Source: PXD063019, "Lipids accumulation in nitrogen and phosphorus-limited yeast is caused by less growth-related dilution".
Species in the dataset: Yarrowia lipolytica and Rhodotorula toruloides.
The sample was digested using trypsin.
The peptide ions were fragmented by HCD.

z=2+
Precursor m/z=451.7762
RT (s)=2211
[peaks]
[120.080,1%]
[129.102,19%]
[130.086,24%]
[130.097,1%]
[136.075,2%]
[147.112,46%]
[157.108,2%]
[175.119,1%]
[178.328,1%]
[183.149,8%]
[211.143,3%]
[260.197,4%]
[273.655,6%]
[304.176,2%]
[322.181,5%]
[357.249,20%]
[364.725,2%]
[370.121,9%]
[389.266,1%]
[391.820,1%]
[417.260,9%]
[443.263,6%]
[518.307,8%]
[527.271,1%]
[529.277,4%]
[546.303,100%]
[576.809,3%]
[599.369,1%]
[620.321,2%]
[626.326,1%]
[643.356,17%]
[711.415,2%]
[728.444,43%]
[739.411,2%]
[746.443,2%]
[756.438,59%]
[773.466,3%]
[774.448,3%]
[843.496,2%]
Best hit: RFLEPIK 0.99
Mods: none | Formula: C43H71N11O10 | Mass error: -0.8 ppm | Intensity explained: 92% | Bond coverage: 6 of 6 | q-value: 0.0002 | Precursor neutral mass: 901.538 Da | Order not fixed by the main ion series: none
Assignments:
m/z 546.303: b4
m/z 756.438: b6
m/z 147.112: y1
m/z 728.444: a6
m/z 130.086: y1-NH3
m/z 357.249: y3
m/z 129.102: y1-H2O
m/z 643.356: b5
m/z 417.260: b3
m/z 518.307: a4
m/z 183.149: int(PI-CO)
m/z 443.263: precursor-NH3(2+)
m/z 273.655: b4(2+)
m/z 322.181: b5(2+)
m/z 260.197: y2
m/z 529.277: b4-NH3
m/z 211.143: int(PI)
m/z 746.443: y6
m/z 739.411: b6-NH3
m/z 304.176: b2
m/z 626.326: b5-NH3
m/z 389.266: a3
m/z 120.080: imm. F
m/z 599.369: y5